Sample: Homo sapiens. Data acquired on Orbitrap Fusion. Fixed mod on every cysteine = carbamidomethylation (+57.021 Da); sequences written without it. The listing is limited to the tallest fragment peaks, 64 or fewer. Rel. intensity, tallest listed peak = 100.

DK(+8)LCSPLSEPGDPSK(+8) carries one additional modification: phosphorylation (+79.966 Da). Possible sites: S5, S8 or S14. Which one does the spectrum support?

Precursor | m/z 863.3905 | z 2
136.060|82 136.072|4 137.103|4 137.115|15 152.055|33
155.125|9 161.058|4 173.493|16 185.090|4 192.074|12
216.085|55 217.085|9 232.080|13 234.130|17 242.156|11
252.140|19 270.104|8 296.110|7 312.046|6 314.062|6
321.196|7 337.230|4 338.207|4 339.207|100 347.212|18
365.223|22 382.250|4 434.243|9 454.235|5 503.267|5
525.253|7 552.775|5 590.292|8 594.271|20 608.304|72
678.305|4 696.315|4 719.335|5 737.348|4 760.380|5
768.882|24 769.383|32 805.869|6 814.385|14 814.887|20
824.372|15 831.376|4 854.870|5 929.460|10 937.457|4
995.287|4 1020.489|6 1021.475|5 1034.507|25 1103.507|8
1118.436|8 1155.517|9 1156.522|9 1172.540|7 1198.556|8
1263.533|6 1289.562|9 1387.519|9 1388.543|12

The fragment evidence, y8 at 824.372, y9 at 937.457 and y10 at 1034.507, agrees with S5 but not with S8. The evidence from y3 at 339.207, y6 at 608.304 and y10 at 1034.507 fits S5 and not S14. It sits on S5: DK(+8)LCS(ph)PLSEPGDPSK(+8).

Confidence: very strong
Interpreted peaks: 155.125 -> y1, 242.156 -> y2, 339.207 -> y3, 454.235 -> y4, 608.304 -> y6, 737.348 -> y7, 824.372 -> y8, 937.457 -> y9, 1034.507 -> y10, 805.869 -> y14++, 252.140 -> b2, 365.223 -> b3, 525.253 -> b4, 1118.436 -> b9, 137.115 -> y1-H2O, 321.196 -> y3-H2O, 590.292 -> y6-H2O, 719.335 -> y7-H2O, 234.130 -> b2-H2O, 347.212 -> b3-H2O, 594.271 -> b5-H3PO4, 1020.489 -> b9-H3PO4, 1289.562 -> b12-H3PO4, 337.230 -> a3, 814.385 -> p-H3PO4++, 854.870 -> p-NH3++, 185.090 -> internal PS, 270.104 -> internal PGD, 814.887 -> p-H3PO4++ isotope, 1021.475 -> b9-H3PO4 isotope